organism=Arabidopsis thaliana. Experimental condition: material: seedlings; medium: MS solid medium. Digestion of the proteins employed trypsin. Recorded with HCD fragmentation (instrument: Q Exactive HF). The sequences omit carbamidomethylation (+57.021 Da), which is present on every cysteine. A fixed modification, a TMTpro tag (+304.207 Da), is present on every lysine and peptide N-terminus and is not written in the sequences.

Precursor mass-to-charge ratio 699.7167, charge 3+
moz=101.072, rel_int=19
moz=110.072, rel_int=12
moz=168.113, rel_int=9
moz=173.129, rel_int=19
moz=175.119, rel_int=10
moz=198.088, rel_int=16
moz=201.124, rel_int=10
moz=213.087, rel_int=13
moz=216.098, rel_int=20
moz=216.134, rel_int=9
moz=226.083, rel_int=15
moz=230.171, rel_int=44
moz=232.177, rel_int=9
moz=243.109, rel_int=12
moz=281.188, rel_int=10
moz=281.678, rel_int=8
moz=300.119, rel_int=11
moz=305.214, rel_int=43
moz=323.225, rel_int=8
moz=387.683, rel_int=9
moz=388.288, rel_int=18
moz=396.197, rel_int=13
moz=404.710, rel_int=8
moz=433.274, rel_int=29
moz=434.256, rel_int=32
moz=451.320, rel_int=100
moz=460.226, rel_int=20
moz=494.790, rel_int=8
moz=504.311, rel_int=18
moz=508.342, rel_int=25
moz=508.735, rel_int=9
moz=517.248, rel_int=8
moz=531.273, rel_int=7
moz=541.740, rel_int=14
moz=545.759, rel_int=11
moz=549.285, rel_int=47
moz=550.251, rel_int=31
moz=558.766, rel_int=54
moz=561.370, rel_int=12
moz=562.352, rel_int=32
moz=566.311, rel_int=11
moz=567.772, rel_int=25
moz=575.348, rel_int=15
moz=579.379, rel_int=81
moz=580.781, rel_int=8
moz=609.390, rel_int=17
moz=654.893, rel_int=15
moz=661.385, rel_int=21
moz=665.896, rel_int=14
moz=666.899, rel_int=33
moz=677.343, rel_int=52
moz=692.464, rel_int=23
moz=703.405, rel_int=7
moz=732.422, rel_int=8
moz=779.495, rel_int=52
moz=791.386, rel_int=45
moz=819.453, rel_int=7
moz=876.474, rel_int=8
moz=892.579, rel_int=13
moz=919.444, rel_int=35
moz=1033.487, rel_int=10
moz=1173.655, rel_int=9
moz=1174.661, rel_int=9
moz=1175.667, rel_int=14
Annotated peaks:
ion	m/z
immonium Q	101.072
int(IS-CO)	173.129
int(NT-H2O)	198.088
int(IS)	201.124
int(NT)	216.098
int(QN)	243.109
y2-NH3++	281.678
tag ion	305.214
b1	434.256
y1	451.320
b2-H2O	531.273
b2	549.285
y2-H2O	561.370
y2-NH3	562.352
y2	579.379
b3	677.343
y3	692.464
y4	779.495
b4	791.386
y5	892.579
b5	919.444
b6	1033.487
Ranked matches:
1) EDQNQNTAISIQK: near certain, 99%
Molecular formula: C76[13C]14H151N21[15N]4O31
Calculated mass: 2096.1359 Da
Precursor mass error: -3.6 ppm
Intensity explained: 52%
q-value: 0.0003
Neutral mass: 2096.128 Da
Order not fixed by the main ion series: T7-A8